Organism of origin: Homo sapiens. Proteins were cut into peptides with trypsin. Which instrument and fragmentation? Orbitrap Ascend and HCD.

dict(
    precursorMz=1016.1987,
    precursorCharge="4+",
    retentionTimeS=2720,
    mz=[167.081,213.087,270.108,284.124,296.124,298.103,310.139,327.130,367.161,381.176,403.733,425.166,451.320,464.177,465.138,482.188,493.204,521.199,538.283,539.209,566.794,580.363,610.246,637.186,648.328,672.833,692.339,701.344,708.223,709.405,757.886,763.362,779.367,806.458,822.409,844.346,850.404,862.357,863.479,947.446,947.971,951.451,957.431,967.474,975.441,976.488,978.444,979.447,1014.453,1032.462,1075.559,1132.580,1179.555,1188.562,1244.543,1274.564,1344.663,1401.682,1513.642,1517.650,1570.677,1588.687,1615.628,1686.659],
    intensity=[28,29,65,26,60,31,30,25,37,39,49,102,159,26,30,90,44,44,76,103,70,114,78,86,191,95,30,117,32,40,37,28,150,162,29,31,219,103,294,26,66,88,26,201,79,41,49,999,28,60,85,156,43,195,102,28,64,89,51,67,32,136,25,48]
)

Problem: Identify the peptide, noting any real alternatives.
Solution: [+304.2071]-GGGGDMAEPS[+79.9663]EAGDAPPDDGPPGELGPDGPDGPEEK[+304.2071]
Assignment confidence: 0.99

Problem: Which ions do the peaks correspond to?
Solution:
451.320: y1+
580.363: y2+
709.405: y3+
806.458: y4+
403.733: y4++
863.479: y5+
1075.559: y7+
538.283: y7++
1132.580: y8+
566.794: y8++
1344.663: y10+
672.833: y10++
1401.682: y11+
701.344: y11++
757.886: y12++
822.409: y13++
947.971: y16++
976.488: y17++
1188.562: y21++
648.328: b5+
779.367: b6+
850.404: b7+
979.447: b8+
1615.628: b14+
1686.659: b15+
692.339: y11-H2O++
967.474: y17-H2O++
1179.555: y21-H2O++
1274.564: b11-H3PO4+
1517.650: b14-H3PO4+
1588.687: b15-H3PO4+
951.451: a8+
213.087: int. PD
270.108: int. DGP
284.124: int. DAP
310.139: int. PPD
327.130: int. GPDG
367.161: int. DGPP
381.176: int. DAPP
425.166: int. PPDD
465.138: int. AEPS[+79.9663]
482.188: int. PPDDG
539.209: int. PDGPDG
637.186: int. PS[+79.9663]EAGD